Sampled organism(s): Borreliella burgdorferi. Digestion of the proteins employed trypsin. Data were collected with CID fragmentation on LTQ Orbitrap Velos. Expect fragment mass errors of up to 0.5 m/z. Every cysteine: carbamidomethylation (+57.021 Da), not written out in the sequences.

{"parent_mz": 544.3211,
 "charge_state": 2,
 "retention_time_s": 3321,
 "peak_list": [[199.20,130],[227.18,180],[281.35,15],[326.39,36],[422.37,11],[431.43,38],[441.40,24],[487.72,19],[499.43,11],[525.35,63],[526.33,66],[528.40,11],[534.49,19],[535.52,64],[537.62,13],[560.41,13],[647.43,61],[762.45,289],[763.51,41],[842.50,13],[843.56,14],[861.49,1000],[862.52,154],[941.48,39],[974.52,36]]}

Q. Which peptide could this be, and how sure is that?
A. ILVDSNSLVK
Confidence: 0.99
Next best: none in contention

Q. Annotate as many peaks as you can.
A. y6 (647.43), y7 (762.45), y8 (861.49), y8 2+ (431.43), y9 (974.52), b2 (227.18), b3 (326.39), b4 (441.40), b5 (528.40), b8 (842.50), b9 (941.48), y8-H2O (843.56), a2 (199.20), prec-H2O 2+ (535.52), y7 13C (763.51), y8 13C (862.52)

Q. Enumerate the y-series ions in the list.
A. y6, y7, y8 and y9.

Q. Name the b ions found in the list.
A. b2, b3, b4, b5, b8 and b9.

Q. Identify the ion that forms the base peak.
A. The ion at m/z 861.49 is y8, corresponding to the last 8 residues (VDSNSLVK), charge 1+.

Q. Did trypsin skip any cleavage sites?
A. None present.